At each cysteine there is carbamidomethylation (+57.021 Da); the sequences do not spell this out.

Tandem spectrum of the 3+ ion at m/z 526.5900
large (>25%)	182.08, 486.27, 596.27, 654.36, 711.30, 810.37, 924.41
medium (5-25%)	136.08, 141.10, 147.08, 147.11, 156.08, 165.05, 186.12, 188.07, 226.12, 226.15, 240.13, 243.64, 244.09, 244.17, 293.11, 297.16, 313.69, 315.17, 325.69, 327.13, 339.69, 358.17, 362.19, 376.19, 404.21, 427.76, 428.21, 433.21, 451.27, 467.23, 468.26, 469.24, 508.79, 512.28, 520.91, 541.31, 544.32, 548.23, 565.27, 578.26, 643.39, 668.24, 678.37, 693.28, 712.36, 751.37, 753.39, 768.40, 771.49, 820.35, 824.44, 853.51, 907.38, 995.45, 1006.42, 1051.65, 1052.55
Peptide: KKNDPANVDEREY (confidence 99%)
Formula: C66H104N20O25 | Intensity explained: 58% | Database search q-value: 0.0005 | From protein: Beta-catenin-like protein 1 N-terminal domain-containing protein (ctnb-1, P91401) | Taxon: Caenorhabditis elegans
Annotated peaks: [(711.30, "y_5"), (596.27, "y_4"), (924.41, "y_7"), (654.36, "b_6"), (810.37, "y_6"), (182.08, "y_1"), (486.27, "b_4"), (768.40, "b_7"), (136.08, "imm. Y"), (467.23, "y_3"), (578.26, "y_4-H2O"), (186.12, "b_3²⁺"), (469.24, "b_4-NH3"), (327.13, "internal-NDP"), (376.19, "b_7-NH3²⁺"), (751.37, "b_7-NH3"), (995.45, "y_8"), (293.11, "y_2-H2O"), (468.26, "b_4-H2O"), (358.17, "internal-KND"), (907.38, "y_7-NH3"), (243.64, "b_4²⁺"), (693.28, "y_5-H2O")]

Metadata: Organism(s): Caenorhabditis elegans. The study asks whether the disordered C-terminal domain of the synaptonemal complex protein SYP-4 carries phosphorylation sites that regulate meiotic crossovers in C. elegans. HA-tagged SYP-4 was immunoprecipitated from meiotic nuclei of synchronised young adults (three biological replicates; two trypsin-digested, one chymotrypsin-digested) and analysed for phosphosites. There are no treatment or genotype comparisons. Experimental condition: strain: syp-4::ha(ie29); gfp::cosa-1(meIs8); genotype: HA-tagged SYP-4, GFP-tagged COSA-1; material: meiotic nuclei from germline; time: young adult (48 hours after L1); medium: peptone-enriched nematode growth medium with E. coli OP50; treatment: bait: anti-HA antibody (SYP-4::HA); extract: anti-HA immunoprecipitation, in-gel digestion. Digestion of the proteins employed chymotrypsin.